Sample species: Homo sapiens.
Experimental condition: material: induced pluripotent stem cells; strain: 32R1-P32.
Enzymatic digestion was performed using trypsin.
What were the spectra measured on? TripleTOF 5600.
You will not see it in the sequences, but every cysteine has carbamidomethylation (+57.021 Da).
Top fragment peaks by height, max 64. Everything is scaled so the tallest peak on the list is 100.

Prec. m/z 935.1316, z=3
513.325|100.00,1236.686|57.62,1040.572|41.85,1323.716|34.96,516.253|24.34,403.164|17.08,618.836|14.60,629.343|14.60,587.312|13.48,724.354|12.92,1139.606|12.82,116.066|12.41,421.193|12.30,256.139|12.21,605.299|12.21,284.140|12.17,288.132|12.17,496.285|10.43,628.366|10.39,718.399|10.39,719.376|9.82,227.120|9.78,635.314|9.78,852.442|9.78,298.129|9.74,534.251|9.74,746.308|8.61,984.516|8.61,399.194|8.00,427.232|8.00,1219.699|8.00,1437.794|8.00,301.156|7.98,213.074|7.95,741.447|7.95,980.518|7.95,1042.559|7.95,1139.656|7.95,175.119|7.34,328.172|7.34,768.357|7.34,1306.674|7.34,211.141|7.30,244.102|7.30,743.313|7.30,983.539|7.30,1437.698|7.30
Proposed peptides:
1. DAFSLLAYSDPWNSPVGNQLDPIQR - 0.90
PTMs: none
Calculated monoisotopic mass: 2802.3613 Da
Mass error: +4.2 ppm
Backbone bonds with an ion: 7 of 24
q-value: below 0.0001
Residues whose order the peaks leave open: D1-L5, L6-W12, V16-G17, N18-Q24
Fragment ions: y1 = 175.119, b4-H2O = 403.164, y4-NH3 = 496.285, b5-H2O = 516.253, b5 = 534.251, y11^2 = 618.836, y13^2 = 719.376, y7-NH3 = 852.442, y8 = 983.539, y10 = 1139.606, y11 = 1236.686, y12-NH3 = 1306.674, y12 = 1323.716